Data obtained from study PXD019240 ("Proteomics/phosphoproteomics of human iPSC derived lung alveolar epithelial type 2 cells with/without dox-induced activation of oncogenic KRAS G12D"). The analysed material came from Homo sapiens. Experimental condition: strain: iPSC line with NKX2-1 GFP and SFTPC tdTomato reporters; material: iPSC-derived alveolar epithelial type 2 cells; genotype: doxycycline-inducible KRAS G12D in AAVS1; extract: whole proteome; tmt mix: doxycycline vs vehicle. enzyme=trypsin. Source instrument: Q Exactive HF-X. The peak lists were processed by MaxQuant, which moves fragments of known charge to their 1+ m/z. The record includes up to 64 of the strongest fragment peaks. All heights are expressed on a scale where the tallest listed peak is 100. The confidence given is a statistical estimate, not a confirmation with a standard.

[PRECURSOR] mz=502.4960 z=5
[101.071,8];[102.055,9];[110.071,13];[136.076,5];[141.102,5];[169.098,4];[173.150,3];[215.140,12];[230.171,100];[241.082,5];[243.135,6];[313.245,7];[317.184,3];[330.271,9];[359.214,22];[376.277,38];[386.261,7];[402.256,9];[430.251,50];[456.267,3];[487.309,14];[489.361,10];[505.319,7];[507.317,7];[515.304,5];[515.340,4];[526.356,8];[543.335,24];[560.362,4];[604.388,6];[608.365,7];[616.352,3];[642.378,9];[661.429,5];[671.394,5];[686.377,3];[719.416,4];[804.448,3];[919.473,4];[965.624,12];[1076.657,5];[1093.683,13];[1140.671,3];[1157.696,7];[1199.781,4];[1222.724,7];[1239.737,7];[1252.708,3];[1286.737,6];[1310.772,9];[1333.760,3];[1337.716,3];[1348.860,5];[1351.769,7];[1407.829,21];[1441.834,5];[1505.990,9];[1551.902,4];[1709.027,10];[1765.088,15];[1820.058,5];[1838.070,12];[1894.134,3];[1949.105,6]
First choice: [+229.1629]-EALQEK[+229.1629]EEQK[+229.1629]TMK[+229.1629] (prob. 99%)
Calculated mass: 2507.4441 Da
Error: -0.2 ppm
Explained intensity: 62%
Bond coverage: 12 of 12
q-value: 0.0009
What each peak is: [(101.071, "Q immonium"), (102.055, "E immonium"), (230.171, "whole tag"), (359.214, "b(1)"), (376.277, "y(1)"), (402.256, "a(2)"), (430.251, "b(2)"), (487.309, "EK[+229.1629] internal"), (507.317, "y(2)"), (515.340, "a(3)"), (543.335, "b(3)"), (608.365, "y(3)"), (616.352, "EK[+229.1629]E internal"), (671.394, "b(4)"), (965.624, "y(4)"), (1076.657, "y(5)-NH3"), (1093.683, "y(5)"), (1140.671, "b(6)-NH3"), (1157.696, "b(6)"), (1222.724, "y(6)"), (1286.737, "b(7)"), (1333.760, "y(7)-H2O"), (1351.769, "y(7)"), (1709.027, "y(8)"), (1820.058, "y(9)-H2O"), (1838.070, "y(9)"), (1949.105, "y(10)-NH3")]